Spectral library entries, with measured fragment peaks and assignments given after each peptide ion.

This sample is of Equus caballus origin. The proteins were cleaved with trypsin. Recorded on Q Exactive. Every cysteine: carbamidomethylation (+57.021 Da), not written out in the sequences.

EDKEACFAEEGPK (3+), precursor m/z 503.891
(102.056,14) <a1>
(103.055,8)
(110.072,8)
(116.017,16)
(120.057,8)
(120.081,100) <imm F>
(127.087,7) <int GP-CO>
(129.103,45) <y1-H2O>
(130.087,14) <y1-NH3>
(133.043,26) <imm C(cam)>
(136.076,32)
(143.118,6)
(147.113,20) <y1>
(155.082,9) <int GP>
(167.056,6)
(173.092,7) <int EA-CO>
(175.119,8)
(192.089,11)
(193.098,14)
(201.088,6) <int EA>
(226.155,8) <y2-H2O>
(244.166,21) <y2>
(258.146,3) <int KE>
(299.062,16)
(301.188,32) <y3>
(401.177,6)
(412.219,7) <y4-H2O>
(430.230,14) <y4>
(449.308,7)
(466.194,8)
(484.204,14) <b4-H2O>
(555.242,7) <b5-H2O>
(559.274,16) <y5>
(572.266,7)
(586.309,17)
(616.308,6)
(629.350,6)
(630.311,24) <y6>
(777.378,12) <y7>
Chance of being right: 0.99

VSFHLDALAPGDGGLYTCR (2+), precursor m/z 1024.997
(101.072,7)
(110.072,100) <imm H>
(112.087,2) <imm R-NH3>
(120.081,20) <imm F>
(126.055,7)
(136.076,12) <imm Y>
(138.055,17)
(145.061,4)
(164.119,8)
(168.066,6)
(175.119,22) <y1>
(187.144,5)
(200.104,4)
(204.088,8)
(215.139,3)
(223.156,9) <int HL-CO>
(228.134,4) <int GGL>
(251.151,9) <int HL>
(257.140,10) <int FH-CO>
(272.124,2)
(276.167,26)
(285.135,11) <int FH>
(300.156,4) <int LDA>
(348.168,5)
(366.178,11) <int HLD>
(372.166,7) <int SFH>
(437.217,7) <int HLDA>
(443.241,25) <a4>
(449.575,5)
(471.236,26) <b4>
(513.246,5) <int FHLD>
(550.301,4)
(556.324,7) <a5>
(584.321,10) <b5>
(621.339,4)
(671.314,5)
(699.347,15) <b6>
(742.391,4) <a7>
(770.384,17) <b7>
(774.361,6)
(826.388,52) <y7>
(883.467,7) <b8>
(954.504,6) <b9>
(998.436,4) <y9>
(1016.542,10)
(1078.465,7) <y10-NH3>
(1095.490,53) <y10>
(1163.607,4)
(1166.530,26) <y11>
(1279.615,13) <y12>
(1350.654,15) <y13>
(1465.676,20) <y14>
(1578.758,13) <y15>
Chance of being right: 0.99

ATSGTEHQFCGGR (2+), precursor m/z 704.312
(100.076,39)
(110.061,21)
(110.072,100) <imm H>
(127.087,29)
(145.097,42) <a2>
(155.082,38) <b2-H2O>
(158.093,23) <y1-NH3>
(173.093,40) <b2>
(175.119,28) <y1>
(213.087,46)
(228.098,18) <int TSG-H2O>
(242.114,18) <b3-H2O>
(245.077,24)
(246.109,12) <int TSG>
(249.098,12)
(266.125,29) <int HQ>
(289.163,37) <y3>
(328.114,22)
(431.194,62) <y7++>
(448.731,22)
(449.192,31) <y4>
(596.262,96) <y5>
(609.261,22) <y11-H2O++>
(609.754,21) <y11-NH3++>
(618.265,36) <y11++>
(668.787,25) <y12++>
(707.296,21) <y6-NH3>
(724.321,100) <y6>
(861.379,96) <y7>
(990.419,29) <y8>
(1148.490,27) <y10>
(1235.531,41) <y11>
Chance of being right: 0.99